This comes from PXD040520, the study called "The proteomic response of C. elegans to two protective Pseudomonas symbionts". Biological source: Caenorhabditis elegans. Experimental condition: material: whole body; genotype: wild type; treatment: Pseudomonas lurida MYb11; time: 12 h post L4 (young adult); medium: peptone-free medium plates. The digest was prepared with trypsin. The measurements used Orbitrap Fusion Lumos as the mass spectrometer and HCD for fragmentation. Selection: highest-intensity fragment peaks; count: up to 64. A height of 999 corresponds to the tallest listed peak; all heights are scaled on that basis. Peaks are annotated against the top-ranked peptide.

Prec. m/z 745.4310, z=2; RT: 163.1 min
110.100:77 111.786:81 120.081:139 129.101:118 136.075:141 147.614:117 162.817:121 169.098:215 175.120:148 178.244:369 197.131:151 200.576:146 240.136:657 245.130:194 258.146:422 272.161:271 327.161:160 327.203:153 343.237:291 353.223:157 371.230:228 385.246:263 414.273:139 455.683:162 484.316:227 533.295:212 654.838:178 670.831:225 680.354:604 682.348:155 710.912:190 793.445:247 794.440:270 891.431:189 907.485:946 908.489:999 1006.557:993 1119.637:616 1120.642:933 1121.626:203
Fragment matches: 120.081 [immonium F], 169.098 [b2-18], 175.120 [y1], 240.136 [b3-18], 258.146 [b3], 272.161 [internal SAI], 327.203 [internal LVN], 343.237 [a4], 353.223 [b4-18], 371.230 [b4], 385.246 [internal SAIL], 484.316 [b5], 533.295 [y5], 680.354 [y6], 793.445 [y7], 907.485 [y8], 908.489 [y8 isotope], 1006.557 [y9], 1119.637 [y10]
Top candidate: VSAILVNIFGGIMR
Certainty: 0.99
Not ruled out: nothing close
Mods: none
Explained intensity: 64%
Backbone bonds with an ion: 8 of 13
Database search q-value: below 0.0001
Protein: Succinate--CoA ligase [ADP-forming] subunit beta, mitochondrial (suca-1, P53588)
Neutral mass: 1488.847 Da
Order taken from the database: V1-A3, G10-M13